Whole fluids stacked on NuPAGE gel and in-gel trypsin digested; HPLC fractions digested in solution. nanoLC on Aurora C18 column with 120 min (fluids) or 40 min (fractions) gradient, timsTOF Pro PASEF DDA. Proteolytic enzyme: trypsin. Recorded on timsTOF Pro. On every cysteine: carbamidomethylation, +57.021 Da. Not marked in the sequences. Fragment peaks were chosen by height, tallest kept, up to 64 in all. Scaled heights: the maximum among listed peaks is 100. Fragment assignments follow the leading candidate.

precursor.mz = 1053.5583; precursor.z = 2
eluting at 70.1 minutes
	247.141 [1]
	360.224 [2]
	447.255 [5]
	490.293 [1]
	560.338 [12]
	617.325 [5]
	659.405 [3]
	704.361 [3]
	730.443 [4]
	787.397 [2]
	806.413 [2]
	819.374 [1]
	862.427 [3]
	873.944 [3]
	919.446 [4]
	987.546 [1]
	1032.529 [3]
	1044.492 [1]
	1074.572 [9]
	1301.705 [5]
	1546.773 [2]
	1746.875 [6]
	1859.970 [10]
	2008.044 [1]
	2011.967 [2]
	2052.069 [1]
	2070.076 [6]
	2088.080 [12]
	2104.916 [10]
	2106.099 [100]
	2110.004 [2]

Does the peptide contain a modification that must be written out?
No, nothing to report.

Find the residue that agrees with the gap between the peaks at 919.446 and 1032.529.
Delta = 113.083; match: leucine or isoleucine (L/I) (residue mass 113.084).

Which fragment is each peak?
447.255 (y4) | 560.338 (y5) | 659.405 (y6) | 730.443 (y7) | 987.546 (y9) | 1074.572 (y10) | 1301.705 (y13) | 873.944 (y17++) | 1859.970 (y18) | 247.141 (b2) | 360.224 (b3) | 617.325 (b5) | 704.361 (b6) | 862.427 (b8) | 919.446 (b9) | 1032.529 (b10) | 1546.773 (b15) | 1746.875 (b17) | 787.397 (b7-H2O) | 2106.099 (prec)

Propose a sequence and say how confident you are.
VFLQESTGGISQEAVLSNVK
Conf.: firm, 99%

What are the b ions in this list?
b2, b3, b5, b6, b8, b9, b10, b15 and b17.

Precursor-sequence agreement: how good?
m/z calculated: 1053.5575. Resulting error: +0.8 ppm.

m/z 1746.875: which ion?
m/z 1746.875 corresponds to b17, i.e. the first 17 residues (VFLQESTGGISQEAVLS), charge 1+.